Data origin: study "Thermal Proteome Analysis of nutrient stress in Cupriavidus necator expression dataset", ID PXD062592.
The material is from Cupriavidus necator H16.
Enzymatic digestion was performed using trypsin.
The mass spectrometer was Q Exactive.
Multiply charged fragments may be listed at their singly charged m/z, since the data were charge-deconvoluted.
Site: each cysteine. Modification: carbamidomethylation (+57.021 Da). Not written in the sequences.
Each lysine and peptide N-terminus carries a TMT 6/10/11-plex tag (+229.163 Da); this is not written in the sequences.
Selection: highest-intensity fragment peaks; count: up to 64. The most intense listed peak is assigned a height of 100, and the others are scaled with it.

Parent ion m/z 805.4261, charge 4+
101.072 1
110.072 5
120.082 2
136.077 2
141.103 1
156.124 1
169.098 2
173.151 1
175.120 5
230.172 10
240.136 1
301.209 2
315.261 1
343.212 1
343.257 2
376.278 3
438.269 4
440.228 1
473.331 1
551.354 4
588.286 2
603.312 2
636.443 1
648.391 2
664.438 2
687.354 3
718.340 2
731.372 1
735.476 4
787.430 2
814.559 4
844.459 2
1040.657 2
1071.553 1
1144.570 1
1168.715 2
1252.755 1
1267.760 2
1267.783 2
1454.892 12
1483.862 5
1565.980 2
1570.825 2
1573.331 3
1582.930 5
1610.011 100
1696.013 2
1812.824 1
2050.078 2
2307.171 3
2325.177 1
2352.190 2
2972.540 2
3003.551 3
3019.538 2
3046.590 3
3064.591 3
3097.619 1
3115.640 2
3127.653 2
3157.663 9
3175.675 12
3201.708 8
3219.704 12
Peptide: AHLLAPAALDVSHYLVDEDQLDAEVER - very likely
Chemical formula: C139[13C]4H225N36[15N]O47 | Monoisotopic mass: 3217.6458 Da | Error: +9.2 ppm | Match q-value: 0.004 | Protein match: Phosphoenolpyruvate-protein phosphotransferase (phbI, P23536) | Precursor neutral mass: 3217.675 Da | Order not shown by the fragments: P6-L21, A23-E26
Explained peaks:
immonium Q	101.072
immonium H	110.072
immonium Y	136.077
y1	175.120
intact tag	230.172
b1	301.209
b2	438.269
b3	551.354
y5	603.312
a4	636.443
b4	664.438
y6	718.340
b5	735.476